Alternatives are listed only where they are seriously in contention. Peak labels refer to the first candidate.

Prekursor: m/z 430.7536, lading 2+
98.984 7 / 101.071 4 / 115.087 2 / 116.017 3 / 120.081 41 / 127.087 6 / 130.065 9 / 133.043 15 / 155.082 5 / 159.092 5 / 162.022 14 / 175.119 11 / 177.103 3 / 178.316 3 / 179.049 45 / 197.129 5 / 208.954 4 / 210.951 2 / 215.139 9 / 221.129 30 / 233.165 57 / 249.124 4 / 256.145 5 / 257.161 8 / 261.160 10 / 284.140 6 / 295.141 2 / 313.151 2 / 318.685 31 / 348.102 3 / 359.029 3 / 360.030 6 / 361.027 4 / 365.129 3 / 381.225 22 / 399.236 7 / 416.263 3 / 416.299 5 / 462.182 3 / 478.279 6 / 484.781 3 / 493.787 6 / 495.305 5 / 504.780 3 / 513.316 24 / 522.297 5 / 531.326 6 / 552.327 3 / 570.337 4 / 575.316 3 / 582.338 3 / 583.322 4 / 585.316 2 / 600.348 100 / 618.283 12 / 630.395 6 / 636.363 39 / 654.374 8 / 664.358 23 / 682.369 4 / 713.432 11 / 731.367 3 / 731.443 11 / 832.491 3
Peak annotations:
- 175.12: y1
- 416.26: y3
- 513.32: y4
- 257.16: y4 2+
- 600.35: y5
- 713.43: y6
- 261.16: b2
- 399.24: y3-NH3
- 495.31: y4-H2O
- 582.34: y5-H2O
- 583.32: y5-NH3
- 233.17: a2
- 295.14: int(SPQ-H2O)
- 313.15: int(SPQ)
- 101.07: imm(Q)
- 120.08: imm(F)
Suggested sequence: FISPQLR, 99%
Modifications: none
Monoisotopic mass: 859.4916 Da
Error: +1.2 ppm
Share of listed intensity explained: 42%
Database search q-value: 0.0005
Protein match: Anthrax toxin receptor 1 (ANTXR1, Q9H6X2)
Residues whose order the peaks leave open: Q5-L6

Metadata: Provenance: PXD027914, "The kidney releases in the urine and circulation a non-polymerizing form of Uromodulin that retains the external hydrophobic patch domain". Sample species: Homo sapiens. Conditions of this sample: method: Orbitrap Fusion Lumos, trypsin digest, EThcD. The proteins underwent trypsin digestion. The spectra were recorded with HCD fragmentation.